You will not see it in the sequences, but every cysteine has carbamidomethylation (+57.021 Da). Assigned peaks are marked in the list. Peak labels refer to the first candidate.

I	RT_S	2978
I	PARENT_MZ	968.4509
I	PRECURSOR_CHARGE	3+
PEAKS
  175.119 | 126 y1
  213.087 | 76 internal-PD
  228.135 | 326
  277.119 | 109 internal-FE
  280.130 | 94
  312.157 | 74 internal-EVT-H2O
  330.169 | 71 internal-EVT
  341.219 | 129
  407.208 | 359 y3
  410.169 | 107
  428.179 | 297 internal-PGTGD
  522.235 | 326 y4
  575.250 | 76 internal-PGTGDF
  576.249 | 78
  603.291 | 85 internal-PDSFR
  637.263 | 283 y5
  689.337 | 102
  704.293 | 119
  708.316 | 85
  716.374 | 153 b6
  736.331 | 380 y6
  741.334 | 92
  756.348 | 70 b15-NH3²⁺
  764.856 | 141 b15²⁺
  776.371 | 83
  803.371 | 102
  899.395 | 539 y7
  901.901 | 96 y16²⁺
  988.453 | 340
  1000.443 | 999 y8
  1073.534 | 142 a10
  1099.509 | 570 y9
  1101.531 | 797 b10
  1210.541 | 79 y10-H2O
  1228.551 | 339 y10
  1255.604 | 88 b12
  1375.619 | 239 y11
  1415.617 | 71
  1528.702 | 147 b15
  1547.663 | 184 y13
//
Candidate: LPDSFRPSSNPGTGDFEVTYVDDTMR [probable]
Mods: none
Monoisotopic mass: 2902.3080 Da
Mass error: +7.9 ppm
Bond coverage: 14 of 25
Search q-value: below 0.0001
Measured neutral mass: 2902.331 Da

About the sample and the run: The specimen is from Arabidopsis thaliana. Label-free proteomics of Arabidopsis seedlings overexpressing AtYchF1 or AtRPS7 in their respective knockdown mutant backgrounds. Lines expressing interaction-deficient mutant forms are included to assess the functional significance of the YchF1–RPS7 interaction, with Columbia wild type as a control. The sample: material: whole seedlings; time: 11 days old. The protease here was trypsin. Instrument: Orbitrap Fusion Lumos, HCD.